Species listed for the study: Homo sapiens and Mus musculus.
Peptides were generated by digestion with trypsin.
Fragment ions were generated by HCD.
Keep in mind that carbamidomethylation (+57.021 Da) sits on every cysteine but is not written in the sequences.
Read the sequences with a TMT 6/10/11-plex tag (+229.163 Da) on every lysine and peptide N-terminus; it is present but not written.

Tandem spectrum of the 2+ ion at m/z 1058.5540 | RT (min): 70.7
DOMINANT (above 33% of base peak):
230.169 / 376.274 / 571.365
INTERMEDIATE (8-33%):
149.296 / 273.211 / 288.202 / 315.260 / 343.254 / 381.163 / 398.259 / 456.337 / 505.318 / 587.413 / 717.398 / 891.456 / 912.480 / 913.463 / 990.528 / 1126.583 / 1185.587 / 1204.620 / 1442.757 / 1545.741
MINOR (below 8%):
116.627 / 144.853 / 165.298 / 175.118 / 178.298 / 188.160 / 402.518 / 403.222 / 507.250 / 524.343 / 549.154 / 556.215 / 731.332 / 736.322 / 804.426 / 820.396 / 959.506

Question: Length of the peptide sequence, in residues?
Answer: Its length is 15 residues.

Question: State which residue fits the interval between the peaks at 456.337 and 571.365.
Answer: Delta = 115.028; match: aspartate (D) (residue mass 115.027).

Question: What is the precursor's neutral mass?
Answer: Computed: 2115.093 Da. Method: (m/z − 1.00728) × 2.

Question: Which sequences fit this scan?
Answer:
1. LLDPEDVDVSSPDEK, probability 0.99

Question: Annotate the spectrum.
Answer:
376.27  y1
505.32  y2
717.40  y4
804.43  y5
891.46  y6
990.53  y7
1204.62  y9
1545.74  y12
343.25  b1
456.34  b2
571.37  b3
912.48  b6
1126.58  b8
315.26  a1
230.17  whole tag

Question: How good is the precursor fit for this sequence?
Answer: Referenced to the computed m/z of 1058.5567, the error is -2.6 ppm.

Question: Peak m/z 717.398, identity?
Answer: Ion y4 is the peak at m/z 717.398: the last 4 residues (PDEK), charge 1+.

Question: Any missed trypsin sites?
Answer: No, none.